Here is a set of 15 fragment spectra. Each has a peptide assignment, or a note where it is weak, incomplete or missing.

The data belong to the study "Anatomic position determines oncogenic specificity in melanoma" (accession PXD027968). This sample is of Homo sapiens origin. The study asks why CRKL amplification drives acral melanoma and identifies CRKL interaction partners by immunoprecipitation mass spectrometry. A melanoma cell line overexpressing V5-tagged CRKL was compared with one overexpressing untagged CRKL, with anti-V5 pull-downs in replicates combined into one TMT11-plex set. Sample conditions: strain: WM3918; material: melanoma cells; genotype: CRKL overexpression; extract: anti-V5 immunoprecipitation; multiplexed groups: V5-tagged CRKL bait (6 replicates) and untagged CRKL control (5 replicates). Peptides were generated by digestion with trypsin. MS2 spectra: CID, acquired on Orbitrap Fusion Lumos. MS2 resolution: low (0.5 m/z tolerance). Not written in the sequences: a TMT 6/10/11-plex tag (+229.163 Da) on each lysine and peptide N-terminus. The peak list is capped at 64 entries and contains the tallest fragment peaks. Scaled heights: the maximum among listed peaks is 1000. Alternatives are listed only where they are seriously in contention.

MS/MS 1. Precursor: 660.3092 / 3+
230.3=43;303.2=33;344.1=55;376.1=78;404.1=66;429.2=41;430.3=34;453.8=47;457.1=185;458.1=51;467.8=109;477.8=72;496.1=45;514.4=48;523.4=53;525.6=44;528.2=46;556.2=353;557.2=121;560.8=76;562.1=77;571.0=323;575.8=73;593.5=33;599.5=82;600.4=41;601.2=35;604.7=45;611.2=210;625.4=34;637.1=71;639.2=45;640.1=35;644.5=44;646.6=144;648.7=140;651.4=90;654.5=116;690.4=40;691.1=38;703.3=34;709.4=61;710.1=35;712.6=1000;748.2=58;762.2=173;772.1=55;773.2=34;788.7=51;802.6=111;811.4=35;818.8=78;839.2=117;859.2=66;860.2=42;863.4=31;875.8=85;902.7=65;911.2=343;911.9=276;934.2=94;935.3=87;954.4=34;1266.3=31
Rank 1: SMQDGWGESDGPVTGAR
Reliability: 90%
Alternatives: -
Monoisotopic mass: 1977.9053 Da; Precursor mass error: +0.2 ppm; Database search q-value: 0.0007; Observed mass: 1977.906 Da; Residues the ladder does not order: S1-G5, G7-E8, S9-G11, P12-T14, G15-R17
What each peak is: 303.2 is y3 | 467.8 is b6^2 | 523.4 is y11^2 | 560.8 is b8^2 | 654.5 is precursor-18^3 | 690.4 is b11^2 | 748.2 is b5 | 839.2 is b14^2 | 934.2 is b6

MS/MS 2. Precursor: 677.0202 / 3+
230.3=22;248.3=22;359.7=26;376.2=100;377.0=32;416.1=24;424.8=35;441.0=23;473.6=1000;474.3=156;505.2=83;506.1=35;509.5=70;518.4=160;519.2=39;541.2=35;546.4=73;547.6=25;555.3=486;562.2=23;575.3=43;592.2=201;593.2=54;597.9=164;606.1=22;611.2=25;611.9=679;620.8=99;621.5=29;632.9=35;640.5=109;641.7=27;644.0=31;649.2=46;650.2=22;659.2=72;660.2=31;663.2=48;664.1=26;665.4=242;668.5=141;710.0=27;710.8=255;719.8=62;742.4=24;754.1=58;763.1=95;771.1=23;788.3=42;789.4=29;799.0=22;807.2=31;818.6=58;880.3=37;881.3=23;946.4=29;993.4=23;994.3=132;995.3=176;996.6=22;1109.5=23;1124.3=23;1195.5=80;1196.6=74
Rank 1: FFENLNPMGSASEK
Reliability: 90%
Alternatives: -
Monoisotopic mass: 2028.0392 Da; Precursor mass error: -0.2 ppm; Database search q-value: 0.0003; Observed mass: 2028.039 Da; Residues the ladder does not order: F1-L5, P7-M8
What each peak is: 376.2 is y1 | 505.2 is y2 | 518.4 is y8^2 | 592.2 is y3 | 593.2 is y3 iso1 | 611.9 is b8^2 | 640.5 is b9^2 | 663.2 is y4 | 664.1 is y4 iso1 | 710.8 is b11-18^2 or b11-17^2 | 763.1 is b12^2 | 880.3 is b5 | 881.3 is b5 iso1 | 994.3 is b6

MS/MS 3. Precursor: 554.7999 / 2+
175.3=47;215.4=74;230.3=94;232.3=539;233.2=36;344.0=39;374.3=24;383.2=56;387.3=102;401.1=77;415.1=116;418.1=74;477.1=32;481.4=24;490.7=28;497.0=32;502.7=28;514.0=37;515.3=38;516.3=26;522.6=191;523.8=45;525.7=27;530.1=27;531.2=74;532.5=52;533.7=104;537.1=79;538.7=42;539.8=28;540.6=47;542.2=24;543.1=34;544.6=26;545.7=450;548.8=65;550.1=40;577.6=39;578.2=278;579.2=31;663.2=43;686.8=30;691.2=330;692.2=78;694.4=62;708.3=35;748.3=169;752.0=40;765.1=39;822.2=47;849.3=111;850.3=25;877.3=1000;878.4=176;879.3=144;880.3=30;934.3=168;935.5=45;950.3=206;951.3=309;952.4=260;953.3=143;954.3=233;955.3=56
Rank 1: GGAYIGEGR
Reliability: 99%
Alternatives: -
Monoisotopic mass: 1107.5876 Da; Precursor mass error: -2.1 ppm; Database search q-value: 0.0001; Observed mass: 1107.585 Da; Residues the ladder does not order: G1-A3
What each peak is: 401.1 is y4-17 | 415.1 is b3 | 418.1 is y4 | 531.2 is y5 | 545.7 is precursor-18^2 | 578.2 is b4 | 579.2 is b4 iso1 | 691.2 is b5 | 692.2 is b5 iso1 | 694.4 is y6 | 748.3 is b6 | 877.3 is b7 | 878.4 is b7 iso1 | 934.3 is b8 | 935.5 is b8 iso1

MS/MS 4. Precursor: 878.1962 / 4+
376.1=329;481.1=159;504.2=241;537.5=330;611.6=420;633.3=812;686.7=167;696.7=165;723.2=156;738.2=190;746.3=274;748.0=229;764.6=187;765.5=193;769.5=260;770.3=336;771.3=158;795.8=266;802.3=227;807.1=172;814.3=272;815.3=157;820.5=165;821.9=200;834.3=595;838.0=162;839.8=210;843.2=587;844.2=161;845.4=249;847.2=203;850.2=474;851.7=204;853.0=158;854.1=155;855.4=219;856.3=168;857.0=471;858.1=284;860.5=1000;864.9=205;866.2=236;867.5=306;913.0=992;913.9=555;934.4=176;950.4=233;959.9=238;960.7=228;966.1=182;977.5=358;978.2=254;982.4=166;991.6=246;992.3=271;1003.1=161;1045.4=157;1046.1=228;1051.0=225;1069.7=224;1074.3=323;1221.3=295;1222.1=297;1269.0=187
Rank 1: DELAGVM(ox)IFSTM(ox)EPEAPDLDLVEIEQK
Reliability: 90%
Alternatives: -
Monoisotopic mass: 3508.7611 Da; Precursor mass error: -1.5 ppm; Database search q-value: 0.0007; Observed mass: 3508.756 Da; Residues the ladder does not order: D1-V6, M7-I8, F9-T11, P14-A16, P17-L21, V22-E23
What each peak is: 376.1 is y1 | 504.2 is y2 | 633.3 is y3 | 746.3 is y4 | 814.3 is b6 | 815.3 is b6 iso1 | 834.3 is b13-18^2 | 843.2 is b13^2 | 913.0 is y14^2 | 977.5 is y15^2 | 992.3 is b16^2 | 1051.0 is y16^2 | 1074.3 is b8 | 1269.0 is b21^2

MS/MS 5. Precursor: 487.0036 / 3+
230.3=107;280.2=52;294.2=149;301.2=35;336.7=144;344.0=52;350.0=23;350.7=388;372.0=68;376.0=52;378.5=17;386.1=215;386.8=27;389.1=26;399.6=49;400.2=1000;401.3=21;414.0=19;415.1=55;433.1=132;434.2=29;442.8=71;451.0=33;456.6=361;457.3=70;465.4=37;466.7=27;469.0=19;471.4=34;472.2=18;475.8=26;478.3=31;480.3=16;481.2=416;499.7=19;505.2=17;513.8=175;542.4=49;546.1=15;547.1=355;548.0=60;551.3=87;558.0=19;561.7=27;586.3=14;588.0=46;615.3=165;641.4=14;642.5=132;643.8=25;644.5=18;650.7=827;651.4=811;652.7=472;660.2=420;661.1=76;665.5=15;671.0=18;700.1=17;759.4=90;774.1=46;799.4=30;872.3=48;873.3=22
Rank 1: KNLVLGK
Reliability: 65%
Alternatives: -
Observed mass: 1457.989 Da
What each peak is: 294.2 is b1^2 | 433.1 is y2 | 434.2 is y2 iso1 | 457.3 is b4^2 | 481.2 is precursor-18^3 | 513.8 is b5^2 | 542.4 is b6^2

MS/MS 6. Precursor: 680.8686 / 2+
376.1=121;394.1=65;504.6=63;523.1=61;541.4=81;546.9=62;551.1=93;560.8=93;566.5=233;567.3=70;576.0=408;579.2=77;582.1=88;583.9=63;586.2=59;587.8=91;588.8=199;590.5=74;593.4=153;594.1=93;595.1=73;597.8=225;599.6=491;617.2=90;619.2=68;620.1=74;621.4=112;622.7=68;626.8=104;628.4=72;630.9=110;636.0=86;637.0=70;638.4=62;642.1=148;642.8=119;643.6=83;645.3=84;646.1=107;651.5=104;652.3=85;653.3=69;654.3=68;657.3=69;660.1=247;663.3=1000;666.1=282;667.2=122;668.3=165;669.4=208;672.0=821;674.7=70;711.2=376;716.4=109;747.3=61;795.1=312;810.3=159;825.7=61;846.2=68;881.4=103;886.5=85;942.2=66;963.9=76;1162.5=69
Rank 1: IHADM(ox)DGK
Reliability: 90%
Alternatives: -
Monoisotopic mass: 1359.7222 Da; Precursor mass error: +0.3 ppm; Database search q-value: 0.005; Observed mass: 1359.723 Da; Residues the ladder does not order: I1-H2, D4-G7
What each peak is: 376.1 is y1 | 523.1 is a3 | 551.1 is b3 | 638.4 is a4 | 672.0 is precursor-18^2 | 810.3 is y5 | 881.4 is y6

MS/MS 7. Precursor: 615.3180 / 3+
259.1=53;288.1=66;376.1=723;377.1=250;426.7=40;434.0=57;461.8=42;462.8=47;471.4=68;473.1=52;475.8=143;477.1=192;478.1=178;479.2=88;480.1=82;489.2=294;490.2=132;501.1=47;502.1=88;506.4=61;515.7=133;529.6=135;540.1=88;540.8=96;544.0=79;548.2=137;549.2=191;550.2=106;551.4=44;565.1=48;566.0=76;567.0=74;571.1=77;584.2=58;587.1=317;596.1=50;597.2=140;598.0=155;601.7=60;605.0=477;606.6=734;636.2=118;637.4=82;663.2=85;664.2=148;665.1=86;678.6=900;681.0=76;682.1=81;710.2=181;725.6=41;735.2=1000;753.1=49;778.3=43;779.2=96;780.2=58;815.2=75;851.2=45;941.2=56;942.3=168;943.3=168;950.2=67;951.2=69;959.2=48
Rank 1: EDTM(ox)EVEEFLK
Reliability: 99%
Alternatives: -
Monoisotopic mass: 1842.9327 Da; Precursor mass error: -0.3 ppm; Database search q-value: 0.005; Observed mass: 1842.932 Da; Residues the ladder does not order: E1-E5
What each peak is: 376.1 is y1 | 377.1 is y1 iso1 | 475.8 is b6^2 | 489.2 is y2 | 490.2 is y2 iso1 | 540.1 is b7^2 | 605.0 is b8^2 | 636.2 is y3 | 678.6 is b9^2 | 735.2 is b10^2 | 851.2 is b5 | 950.2 is b6

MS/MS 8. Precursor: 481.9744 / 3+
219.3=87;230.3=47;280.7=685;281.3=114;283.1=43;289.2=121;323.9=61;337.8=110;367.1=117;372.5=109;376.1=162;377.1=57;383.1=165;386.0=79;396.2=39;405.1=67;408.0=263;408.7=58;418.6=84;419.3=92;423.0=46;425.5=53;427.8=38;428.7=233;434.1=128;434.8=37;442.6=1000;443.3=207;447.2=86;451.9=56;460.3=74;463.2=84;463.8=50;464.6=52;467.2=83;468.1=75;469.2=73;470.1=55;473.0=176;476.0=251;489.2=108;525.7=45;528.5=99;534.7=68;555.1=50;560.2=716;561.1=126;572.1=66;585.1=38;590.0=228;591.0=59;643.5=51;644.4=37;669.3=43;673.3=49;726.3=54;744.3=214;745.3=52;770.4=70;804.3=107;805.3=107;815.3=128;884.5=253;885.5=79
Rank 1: HLPPPLPSK
Reliability: 99%
Alternatives: -
Monoisotopic mass: 1442.9015 Da; Precursor mass error: -0.1 ppm; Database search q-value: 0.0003; Observed mass: 1442.901 Da; Residues the ladder does not order: L2-P3
What each peak is: 280.7 is y3^2 | 289.2 is b3^2 | 367.1 is b1 | 376.1 is y1 | 377.1 is y1 iso1 | 442.6 is b6^2 | 463.2 is y2 | 476.0 is precursor-18^3 | 534.7 is b8^2 | 560.2 is y3 | 561.1 is y3 iso1 | 673.3 is y4 | 770.4 is y5 | 884.5 is b6 | 885.5 is b6 iso1

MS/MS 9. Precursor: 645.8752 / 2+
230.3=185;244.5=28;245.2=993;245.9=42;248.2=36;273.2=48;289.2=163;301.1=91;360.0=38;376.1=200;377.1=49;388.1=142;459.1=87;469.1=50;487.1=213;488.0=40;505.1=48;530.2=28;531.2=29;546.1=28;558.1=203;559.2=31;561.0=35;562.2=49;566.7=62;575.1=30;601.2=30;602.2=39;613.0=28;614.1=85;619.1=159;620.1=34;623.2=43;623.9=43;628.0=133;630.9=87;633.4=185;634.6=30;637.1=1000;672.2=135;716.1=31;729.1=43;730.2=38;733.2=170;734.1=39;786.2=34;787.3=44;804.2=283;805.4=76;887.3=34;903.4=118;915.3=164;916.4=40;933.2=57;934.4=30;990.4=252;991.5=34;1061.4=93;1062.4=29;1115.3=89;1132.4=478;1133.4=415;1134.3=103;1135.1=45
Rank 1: ASVANGGEK
Reliability: 99%
Alternatives: -
Monoisotopic mass: 1289.7345 Da; Precursor mass error: +1.0 ppm; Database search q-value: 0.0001; Observed mass: 1289.736 Da; Residues the ladder does not order: none
What each peak is: 301.1 is b1 or y4-18^2 | 360.0 is a2 | 376.1 is y1 | 377.1 is y1 iso1 | 388.1 is b2 | 459.1 is a3 | 469.1 is b3-18 | 487.1 is b3 | 505.1 is y2 | 530.2 is a4 | 558.1 is b4 | 559.2 is b4 iso1 | 562.2 is y3 | 601.2 is y4-18 | 602.2 is y4-17 | 619.1 is y4 | 620.1 is y4 iso1 | 637.1 is precursor-18^2 | 672.2 is b5 | 716.1 is y5-17 | 729.1 is b6 | 733.2 is y5 | 734.1 is y5 iso1 | 787.3 is y6-17 | 804.2 is y6 | 805.4 is y6 iso1 | 887.3 is a8 | 903.4 is y7 | 915.3 is b8 | 916.4 is b8 iso1 | 990.4 is y8 | 991.5 is y8 iso1

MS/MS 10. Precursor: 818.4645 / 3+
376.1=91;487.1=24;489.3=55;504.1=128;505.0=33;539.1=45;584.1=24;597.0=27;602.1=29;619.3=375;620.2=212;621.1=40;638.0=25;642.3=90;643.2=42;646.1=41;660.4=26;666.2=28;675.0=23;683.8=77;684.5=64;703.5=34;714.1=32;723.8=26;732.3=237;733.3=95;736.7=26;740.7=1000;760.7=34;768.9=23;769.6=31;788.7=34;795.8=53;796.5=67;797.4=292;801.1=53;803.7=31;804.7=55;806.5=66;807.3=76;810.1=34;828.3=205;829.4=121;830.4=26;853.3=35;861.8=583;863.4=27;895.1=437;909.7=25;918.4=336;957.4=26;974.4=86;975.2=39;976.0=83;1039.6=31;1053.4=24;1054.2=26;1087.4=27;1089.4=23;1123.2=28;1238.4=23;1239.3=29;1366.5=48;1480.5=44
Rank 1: VAIEWPGANAQLLEIDQK
Reliability: 99%
Alternatives: -
Monoisotopic mass: 2452.3732 Da; Precursor mass error: -0.6 ppm; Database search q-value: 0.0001; Observed mass: 2452.372 Da; Residues the ladder does not order: V1-E4, P6-A8, N9-Q11
What each peak is: 376.1 is y1 | 504.1 is y2 | 505.0 is y2 iso1 | 619.3 is y3 | 642.3 is b4 | 643.2 is b4 iso1 | 683.8 is b11^2 | 732.3 is y4 | 733.3 is y4 iso1 | 740.7 is b12^2 | 797.4 is b13^2 | 828.3 is b5 | 829.4 is b5 iso1 | 861.8 is b14^2 | 918.4 is b15^2 | 957.4 is y6-17 | 974.4 is y6 | 976.0 is b16^2 | 1039.6 is b17^2 | 1053.4 is b8

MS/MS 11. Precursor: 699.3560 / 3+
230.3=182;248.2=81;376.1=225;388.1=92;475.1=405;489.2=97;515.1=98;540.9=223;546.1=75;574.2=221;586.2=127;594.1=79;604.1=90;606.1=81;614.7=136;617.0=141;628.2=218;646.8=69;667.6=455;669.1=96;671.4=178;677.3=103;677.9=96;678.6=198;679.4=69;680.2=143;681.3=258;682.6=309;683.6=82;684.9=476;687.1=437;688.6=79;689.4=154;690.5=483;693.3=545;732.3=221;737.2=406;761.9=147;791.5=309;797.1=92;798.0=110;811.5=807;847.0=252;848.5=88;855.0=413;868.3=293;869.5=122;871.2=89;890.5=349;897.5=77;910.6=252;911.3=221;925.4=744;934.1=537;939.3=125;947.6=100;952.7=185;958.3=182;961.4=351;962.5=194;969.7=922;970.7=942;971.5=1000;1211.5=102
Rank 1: SAWYMGPVSRQEAQTR
Reliability: 99%
Alternatives: -
Monoisotopic mass: 2095.0472 Da; Precursor mass error: -0.5 ppm; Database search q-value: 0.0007; Observed mass: 2095.046 Da; Residues the ladder does not order: P7-R10, Q14-T15
What each peak is: 388.1 is b2 | 475.1 is y4 | 546.1 is a3 | 574.2 is b3 | 586.2 is y10^2 or y5-18 | 594.1 is y15^3 | 604.1 is y5 | 614.7 is y11^2 | 671.4 is y12-18^2 | 680.2 is y12^2 | 682.6 is b10^2 | 693.3 is precursor-18^3 | 732.3 is y6 | 737.2 is b4 | 761.9 is y13^2 | 811.5 is b12^2 | 847.0 is b13^2 | 855.0 is y14^2 | 868.3 is b5 | 890.5 is y15^2 | 897.5 is a6 | 925.4 is b6 | 961.4 is b15^2

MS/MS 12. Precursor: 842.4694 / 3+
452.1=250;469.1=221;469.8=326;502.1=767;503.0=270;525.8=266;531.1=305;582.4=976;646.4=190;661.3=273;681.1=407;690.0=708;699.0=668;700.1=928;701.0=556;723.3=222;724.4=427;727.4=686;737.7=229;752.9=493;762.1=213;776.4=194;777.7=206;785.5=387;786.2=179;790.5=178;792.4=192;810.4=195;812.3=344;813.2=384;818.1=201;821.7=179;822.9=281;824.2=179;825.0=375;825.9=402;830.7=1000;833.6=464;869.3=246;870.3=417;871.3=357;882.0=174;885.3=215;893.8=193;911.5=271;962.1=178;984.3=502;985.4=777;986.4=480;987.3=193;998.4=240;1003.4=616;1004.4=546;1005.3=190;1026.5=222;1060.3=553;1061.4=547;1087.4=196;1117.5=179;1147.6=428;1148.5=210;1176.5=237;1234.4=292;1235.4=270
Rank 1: NSAPQLPLLQSSGPFVEGSIVR
Reliability: 90%
Alternatives: -
Monoisotopic mass: 2524.3852 Da; Precursor mass error: +0.5 ppm; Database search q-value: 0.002; Observed mass: 2524.386 Da; Residues the ladder does not order: N1-A3, P4-Q5, L6-Q10, F15-E17, S19-V21
What each peak is: 502.1 is b3 | 503.0 is b3 iso1 | 531.1 is y5 | 690.0 is b11^2 | 724.4 is b12-18^2 | 727.4 is b5 | 752.9 is b13-18^2 | 762.1 is b13^2 | 810.4 is b14^2 | 998.4 is b17^2 | 1003.4 is y9 | 1026.5 is b18^2 | 1060.3 is y10 | 1117.5 is b20-18^2 | 1147.6 is y11 | 1148.5 is y11 iso1 | 1176.5 is b21^2 | 1234.4 is y12 | 1235.4 is y12 iso1

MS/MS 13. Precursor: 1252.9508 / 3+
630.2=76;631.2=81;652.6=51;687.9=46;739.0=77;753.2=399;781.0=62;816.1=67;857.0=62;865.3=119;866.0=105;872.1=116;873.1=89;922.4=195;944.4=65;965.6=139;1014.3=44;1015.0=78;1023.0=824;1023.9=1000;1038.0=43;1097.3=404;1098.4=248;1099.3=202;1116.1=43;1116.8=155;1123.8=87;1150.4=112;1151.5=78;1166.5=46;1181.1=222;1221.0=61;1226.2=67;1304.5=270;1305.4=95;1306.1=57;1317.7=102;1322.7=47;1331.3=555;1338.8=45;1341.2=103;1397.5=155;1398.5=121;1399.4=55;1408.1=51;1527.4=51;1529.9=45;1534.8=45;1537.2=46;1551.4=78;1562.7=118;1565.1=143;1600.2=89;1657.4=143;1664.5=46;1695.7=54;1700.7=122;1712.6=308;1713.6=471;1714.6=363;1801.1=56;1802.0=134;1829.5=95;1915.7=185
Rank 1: ESPRPLQLPGAEGPAISDGEEGGGEPGAGGGAAGAAGAGR
Reliability: 90%
Alternatives: -
Monoisotopic mass: 3755.8302 Da; Precursor mass error: +0.1 ppm; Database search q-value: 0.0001; Observed mass: 3755.831 Da; Residues the ladder does not order: E1-L8, P9-G10, A11-E12, G13-A15, G19-E20, G22-E25, P26-G27, G29-A32, G34-R40
What each peak is: 630.2 is y8 | 753.2 is b12^2 | 865.3 is b15^2 | 872.1 is y12 | 922.4 is b16^2 | 965.6 is b17^2 | 1014.3 is y25^2 | 1023.0 is b18^2 | 1097.3 is y15 | 1116.1 is b20^2 | 1150.4 is b8 | 1151.5 is b8 iso1 | 1181.1 is b21^2 | 1304.5 is b10 | 1305.4 is b10 iso1 | 1397.5 is y19 | 1398.5 is y19 iso1 | 1408.1 is b27^2 | 1600.2 is b33^2 | 1712.6 is y22

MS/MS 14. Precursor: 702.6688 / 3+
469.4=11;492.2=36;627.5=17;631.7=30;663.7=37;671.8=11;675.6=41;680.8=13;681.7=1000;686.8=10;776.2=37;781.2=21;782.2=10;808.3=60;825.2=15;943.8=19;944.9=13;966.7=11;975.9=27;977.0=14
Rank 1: FDSSDRSAWYM(ox)GPVSR
Reliability: 90%
Alternatives: -
Monoisotopic mass: 2104.9839 Da; Precursor mass error: +0.3 ppm; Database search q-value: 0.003; Observed mass: 2104.985 Da; Residues the ladder does not order: F1-D2, S3-D5, R6-R16
What each peak is: 492.2 is b2 | 663.7 is y11^2 | 781.2 is b5 | 782.2 is b5 iso1

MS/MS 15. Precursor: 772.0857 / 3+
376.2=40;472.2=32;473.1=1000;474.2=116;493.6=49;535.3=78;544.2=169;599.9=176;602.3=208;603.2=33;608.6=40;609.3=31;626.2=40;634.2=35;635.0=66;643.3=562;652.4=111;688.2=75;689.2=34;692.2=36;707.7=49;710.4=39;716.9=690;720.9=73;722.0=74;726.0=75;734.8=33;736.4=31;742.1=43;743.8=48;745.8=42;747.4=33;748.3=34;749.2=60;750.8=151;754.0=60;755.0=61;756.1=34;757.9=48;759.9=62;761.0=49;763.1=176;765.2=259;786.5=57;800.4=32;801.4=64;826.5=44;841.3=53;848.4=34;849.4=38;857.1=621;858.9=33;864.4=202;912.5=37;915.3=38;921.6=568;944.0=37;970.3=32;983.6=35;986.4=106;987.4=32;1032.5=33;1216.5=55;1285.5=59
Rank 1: EVMVLNATESFVYEPK
Reliability: 99%
Alternatives: -
Monoisotopic mass: 2313.2332 Da; Precursor mass error: +0.9 ppm; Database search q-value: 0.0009; Observed mass: 2313.235 Da; Residues the ladder does not order: E1-L5, N6-A7
What each peak is: 376.2 is y1 | 473.1 is y2 | 474.2 is y2 iso1 | 544.2 is b8^2 | 599.9 is b9-18^2 | 602.3 is y3 | 603.2 is y3 iso1 | 643.3 is b10-18^2 | 652.4 is b10^2 | 716.9 is b11-18^2 | 747.4 is y4-18 | 765.2 is y4 | 801.4 is b5 | 857.1 is b13^2 | 864.4 is y5 | 921.6 is b14^2 | 986.4 is b7 | 987.4 is b7 iso1 | 1216.5 is b9